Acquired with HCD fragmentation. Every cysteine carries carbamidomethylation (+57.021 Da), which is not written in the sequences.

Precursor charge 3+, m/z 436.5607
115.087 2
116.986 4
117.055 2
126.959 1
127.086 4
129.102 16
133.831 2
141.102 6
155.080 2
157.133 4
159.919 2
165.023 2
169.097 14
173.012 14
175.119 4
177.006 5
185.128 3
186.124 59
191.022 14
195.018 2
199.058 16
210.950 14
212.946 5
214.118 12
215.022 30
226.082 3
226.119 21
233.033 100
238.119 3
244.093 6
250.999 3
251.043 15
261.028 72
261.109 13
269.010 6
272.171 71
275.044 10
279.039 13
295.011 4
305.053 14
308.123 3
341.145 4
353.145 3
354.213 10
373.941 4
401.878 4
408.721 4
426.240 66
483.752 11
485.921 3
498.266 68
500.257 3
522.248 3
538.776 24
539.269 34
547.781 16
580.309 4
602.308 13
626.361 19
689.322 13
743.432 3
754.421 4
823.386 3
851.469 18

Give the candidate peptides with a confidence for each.
NVQDPQKPEPR
Est. probability: 0.99

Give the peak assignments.
272.171 [y2] | 498.266 [y4] | 426.240 [y7++] | 186.124 [a2] | 539.269 [y9-NH3++] | 538.776 [y9-H2O++] | 226.119 [int. PQ] | 626.361 [y5] | 851.469 [y7] | 547.781 [y9++] | 214.118 [b2] | 483.752 [y8++] | 354.213 [int. PQK] | 244.093 [int. QD] | 175.119 [y1] | 754.421 [y6] | 341.145 [int. QDP] | 580.309 [int. PQKPE]

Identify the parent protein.
Endoplasmic reticulum mannosyl-oligosaccharide 1,2-alpha-mannosidase (MAN1B1, Q9UKM7), residues 643 to 653.

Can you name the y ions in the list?
y1, y2, y4, y5, y6, y7, y8 and y9.

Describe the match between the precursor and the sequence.
Calc. m/z 436.5616, error -2.1 ppm.